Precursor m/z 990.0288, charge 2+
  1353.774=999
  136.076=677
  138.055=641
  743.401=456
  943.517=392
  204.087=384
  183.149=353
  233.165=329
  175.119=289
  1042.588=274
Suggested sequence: LFDSYPITVTVPE[+57.0215]VVSR (35%); anything else (65%)
Observed mass: 1978.043 Da
Peak identities: 136.076 [imm Y] | 175.119 [y1] | 233.165 [a2] | 743.401 [y6] | 943.517 [y8] | 1042.588 [y9] | 1353.774 [y12]

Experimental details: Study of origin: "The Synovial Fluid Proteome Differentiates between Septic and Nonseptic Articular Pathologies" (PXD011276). Material from Equus caballus was analysed. Sample details: material: synovial fluid; health: healthy; collection: post mortem, abattoir; extract: ProteoMiner low-abundance protein enrichment, on-bead tryptic digest. Protein cleavage by trypsin. The peptides were measured on Q Exactive.